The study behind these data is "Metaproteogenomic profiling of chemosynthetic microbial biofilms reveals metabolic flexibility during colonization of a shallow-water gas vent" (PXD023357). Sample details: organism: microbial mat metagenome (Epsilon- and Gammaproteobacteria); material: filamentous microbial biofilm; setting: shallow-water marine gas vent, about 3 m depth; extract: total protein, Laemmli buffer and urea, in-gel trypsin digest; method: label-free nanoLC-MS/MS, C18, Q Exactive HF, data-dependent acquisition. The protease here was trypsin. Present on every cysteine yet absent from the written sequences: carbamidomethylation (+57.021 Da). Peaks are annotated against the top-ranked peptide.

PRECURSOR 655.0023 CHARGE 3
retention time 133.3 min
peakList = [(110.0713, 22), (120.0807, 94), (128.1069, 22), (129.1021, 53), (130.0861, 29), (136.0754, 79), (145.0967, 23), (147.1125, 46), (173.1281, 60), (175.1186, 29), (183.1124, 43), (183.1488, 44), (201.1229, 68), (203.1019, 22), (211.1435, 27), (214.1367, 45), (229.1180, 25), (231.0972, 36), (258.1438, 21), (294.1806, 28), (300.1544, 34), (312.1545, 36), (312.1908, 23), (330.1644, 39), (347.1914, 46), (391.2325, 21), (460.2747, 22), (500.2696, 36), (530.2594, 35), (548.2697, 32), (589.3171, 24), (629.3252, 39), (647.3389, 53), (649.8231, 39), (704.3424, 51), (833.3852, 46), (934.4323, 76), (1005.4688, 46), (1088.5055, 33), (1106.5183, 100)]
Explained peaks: 1106.5183 -> y10; 120.0807 -> immonium F; 934.4323 -> y8; 201.1229 -> b2; 173.1281 -> a2; 129.1021 -> y1-18; 647.3389 -> b6; 704.3424 -> y6; 347.1914 -> y3; 1005.4688 -> y9; 147.1125 -> y1; 833.3852 -> y7; 183.1488 -> PI-28 internal; 183.1124 -> b2-18; 330.1644 -> b3; 629.3252 -> b6-18; 649.8231 -> y12-18(2+); 500.2696 -> b5; 312.1545 -> b3-18; 231.0972 -> TE internal; 300.1544 -> EVA internal; 1088.5055 -> y10-18; 130.0861 -> y1-17; 294.1806 -> PIT-18 internal; 211.1435 -> PI internal; 229.1180 -> EV internal; 589.3171 -> y5; 312.1908 -> PIT internal; 203.1019 -> TE-28 internal; 460.2747 -> y4; 258.1438 -> y2-18
Plausible peptides: {"VTEVAFPITATEDEIAEK": "99%"}
Mods: none | Theoretical neutral mass: 1961.9834 Da | Precursor mass error: +0.9 ppm | Share of listed intensity explained: 81% | Measured neutral mass: 1961.985 Da